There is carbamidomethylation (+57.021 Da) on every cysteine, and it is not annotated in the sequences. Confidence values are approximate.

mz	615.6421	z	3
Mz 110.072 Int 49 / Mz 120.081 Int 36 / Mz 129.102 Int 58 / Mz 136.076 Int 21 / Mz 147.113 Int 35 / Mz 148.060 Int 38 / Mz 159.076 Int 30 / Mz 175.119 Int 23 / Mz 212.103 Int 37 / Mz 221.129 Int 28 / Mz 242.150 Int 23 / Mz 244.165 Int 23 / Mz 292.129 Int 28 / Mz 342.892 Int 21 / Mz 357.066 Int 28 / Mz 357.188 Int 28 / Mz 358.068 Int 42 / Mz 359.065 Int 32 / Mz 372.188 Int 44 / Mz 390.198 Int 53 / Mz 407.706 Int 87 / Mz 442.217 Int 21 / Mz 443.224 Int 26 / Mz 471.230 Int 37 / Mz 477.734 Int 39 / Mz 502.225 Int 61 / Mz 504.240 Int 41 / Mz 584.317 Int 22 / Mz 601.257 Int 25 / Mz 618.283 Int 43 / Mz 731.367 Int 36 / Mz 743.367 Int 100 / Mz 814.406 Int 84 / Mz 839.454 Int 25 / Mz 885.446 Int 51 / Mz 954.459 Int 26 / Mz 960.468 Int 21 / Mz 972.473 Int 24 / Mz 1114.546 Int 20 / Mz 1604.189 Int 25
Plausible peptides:
1. SREELQAASAALNNK(gg)E (99%)
Modifications: a diglycine remnant of ubiquitin on K15; Elemental formula: C74H125N25O30; Calculated mass: 1843.9024 Da; Intensity explained: 64%; Backbone bonds with an ion: 10 of 15; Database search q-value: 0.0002; Organism: Phaffia rhodozyma; Order not shown by the fragments: S1-E4, L5-Q6
Matched peaks: y1 148.060; AS internal 159.076; LQ internal 242.150; NK(gg) internal 357.188; b6^2+ 372.188; y2 390.198; b7^2+ 407.706; b8^2+ 443.224; NNK(gg) internal 471.230; b9-18^2+ 477.734; b4 502.225; y3 504.240; LNNK(gg) internal 584.317; y4-17 601.257; y4 618.283; y5 731.367; b6 743.367; b7 814.406; b8 885.446; b9-18 954.459; y8 960.468; b9 972.473; b11 1114.546

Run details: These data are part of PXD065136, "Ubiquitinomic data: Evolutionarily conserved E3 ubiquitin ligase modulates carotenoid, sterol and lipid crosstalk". Source organism: Phaffia rhodozyma. Sample details: strain: CBS 6938; genotype: wild type; material: cells; time: 12 h culture; extract: K-ε-GG ubiquitin remnant peptide enrichment. The sample was digested using trypsin. MS2 spectra: HCD, acquired on Q Exactive HF-X.